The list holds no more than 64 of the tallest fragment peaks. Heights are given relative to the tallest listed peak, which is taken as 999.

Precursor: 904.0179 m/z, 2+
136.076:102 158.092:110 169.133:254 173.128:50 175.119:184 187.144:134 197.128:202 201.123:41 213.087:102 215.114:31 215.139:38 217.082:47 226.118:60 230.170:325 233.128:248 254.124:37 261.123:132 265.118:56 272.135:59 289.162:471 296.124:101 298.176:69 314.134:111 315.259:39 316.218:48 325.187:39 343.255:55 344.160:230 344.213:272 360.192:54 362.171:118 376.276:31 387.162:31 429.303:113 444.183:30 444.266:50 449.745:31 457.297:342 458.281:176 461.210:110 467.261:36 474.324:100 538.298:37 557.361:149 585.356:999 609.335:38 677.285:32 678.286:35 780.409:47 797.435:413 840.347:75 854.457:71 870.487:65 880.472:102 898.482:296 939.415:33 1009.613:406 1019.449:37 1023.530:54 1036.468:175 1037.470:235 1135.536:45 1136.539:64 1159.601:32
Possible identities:
- [+229.1629]-LDQPDPGAVAAAAILR 90%
Calculated mass: 1806.0202 Da; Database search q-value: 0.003; Precursor neutral mass: 1806.021 Da
Fragment ions:
158.092: y1-NH3
175.119: y1
230.170: cleaved tag
315.259: a1
343.255: b1
458.281: b2
780.409: b5-H2O
1009.613: y11
1023.530: b8
Probably mixed in: [+229.1629]-NLQPDTPYTITVVPVYSEGDGGR (3+), giving y3 289.162, b2 457.297, y5 461.210, b3 585.356, y7 677.285, b5 797.435, y8 840.347, b6 898.482, y9 939.415, y10 1036.468, y11 1135.536

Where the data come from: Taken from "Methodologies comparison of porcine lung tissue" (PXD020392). The sample was taken from Sus scrofa domesticus. Recorded for this sample: material: lung tissue; tmt mix: control and hydrogen sulfide inhalation lung samples; fraction: fraction 4. Protease used: trypsin. Instrument and fragmentation method: Orbitrap Fusion Lumos, HCD.